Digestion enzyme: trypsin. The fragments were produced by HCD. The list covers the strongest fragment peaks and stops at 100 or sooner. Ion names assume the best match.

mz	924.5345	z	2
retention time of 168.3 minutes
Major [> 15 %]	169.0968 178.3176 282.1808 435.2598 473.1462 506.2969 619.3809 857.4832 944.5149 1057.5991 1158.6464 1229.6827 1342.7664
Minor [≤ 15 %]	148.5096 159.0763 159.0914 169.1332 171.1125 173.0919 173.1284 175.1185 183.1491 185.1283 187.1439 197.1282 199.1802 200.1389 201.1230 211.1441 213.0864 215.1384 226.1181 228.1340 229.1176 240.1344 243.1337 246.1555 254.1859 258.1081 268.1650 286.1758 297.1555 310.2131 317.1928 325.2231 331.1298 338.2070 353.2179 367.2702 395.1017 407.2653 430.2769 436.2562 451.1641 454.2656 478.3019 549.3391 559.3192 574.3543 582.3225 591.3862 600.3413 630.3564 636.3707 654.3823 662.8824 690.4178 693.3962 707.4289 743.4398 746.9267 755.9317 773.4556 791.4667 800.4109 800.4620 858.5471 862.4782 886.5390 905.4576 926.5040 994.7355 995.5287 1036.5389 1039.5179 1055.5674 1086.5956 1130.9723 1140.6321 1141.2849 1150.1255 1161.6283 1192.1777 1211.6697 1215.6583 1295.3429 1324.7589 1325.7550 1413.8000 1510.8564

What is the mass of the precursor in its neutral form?
Subtract 1.00728 from the m/z and multiply the result by 2: 1847.054 Da.

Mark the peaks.
- 175.1185: y1
- 246.1555: y2
- 317.1928: y3
- 430.2769: y4
- 559.3192: y5
- 630.3564: y6
- 743.4398: y7
- 800.4620: y8
- 857.4832: y9
- 944.5149: y10
- 1057.5991: y11
- 1158.6464: y12
- 1229.6827: y13
- 1342.7664: y14
- 1413.8000: y15
- 1510.8564: y16
- 755.9317: y16(2+)
- 338.2070: b3
- 435.2598: b4
- 506.2969: b5
- 619.3809: b6
- 690.4178: b7
- 791.4667: b8
- 926.5040: y10-18
- 1140.6321: y12-18
- 1211.6697: y13-18
- 1324.7589: y14-18
- 662.8824: y14-18(2+)
- 746.9267: y16-18(2+)
- 773.4556: b8-18
- 886.5390: b9-18
- 197.1282: a2
- 310.2131: a3
- 407.2653: a4
- 478.3019: a5
- 591.3862: a6
- 169.0968: PA internal
- 171.1125: GL internal
- 173.0919: AT internal
- 173.1284: LS-28 internal
- 183.1491: LP-28 internal
- 185.1283: AI internal
- 187.1439: TL-28 internal
- 201.1230: LS internal
- 211.1441: LP internal
- 215.1384: TL internal
- 228.1340: GGL internal
- 243.1337: EL internal
- 268.1650: IAT-18 internal
- 282.1808: LPA internal
- 286.1758: IAT internal
- 353.2179: PAIA internal
- 454.2656: PAIAT internal
- 1325.7550: y14-18 iso1

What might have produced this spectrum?
[-17.0265]-QLLPAIATLSGGLAELAAR (confident, 99%)

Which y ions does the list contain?
y1, y2, y3, y4, y5, y6, y7, y8, y9, y10, y11, y12, y13, y14, y15 and y16.